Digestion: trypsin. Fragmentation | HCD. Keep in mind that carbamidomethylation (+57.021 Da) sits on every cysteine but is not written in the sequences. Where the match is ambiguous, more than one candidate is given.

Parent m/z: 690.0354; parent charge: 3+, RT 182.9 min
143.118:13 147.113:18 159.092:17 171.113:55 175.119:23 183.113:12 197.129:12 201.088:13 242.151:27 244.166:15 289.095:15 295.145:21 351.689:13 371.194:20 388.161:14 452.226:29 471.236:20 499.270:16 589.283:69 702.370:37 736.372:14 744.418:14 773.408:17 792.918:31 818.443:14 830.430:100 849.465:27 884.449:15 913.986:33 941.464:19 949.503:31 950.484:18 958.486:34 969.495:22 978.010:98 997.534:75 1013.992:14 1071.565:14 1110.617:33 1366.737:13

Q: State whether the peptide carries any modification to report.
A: No reportable modification.

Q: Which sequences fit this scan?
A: LGAELIREDIQGALHNYR
ID confidence: 0.99
Other contenders: none

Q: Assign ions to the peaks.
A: {"830.430": "y7", "978.010": "y17^2", "997.534": "b9", "589.283": "y4", "171.113": "b2", "702.370": "y5", "958.486": "y8", "913.986": "y15^2", "1110.617": "b10", "792.918": "y13^2", "949.503": "y16^2", "452.226": "y3", "242.151": "b3", "849.465": "y14^2", "175.119": "y1", "969.495": "y17-NH3^2", "295.145": "y4^2", "471.236": "y8-NH3^2", "371.194": "b4", "941.464": "y8-NH3", "773.408": "y6", "499.270": "b9^2", "1071.565": "y9", "736.372": "y12^2", "1366.737": "b13", "143.118": "a2", "351.689": "y5^2", "201.088": "int. AE"}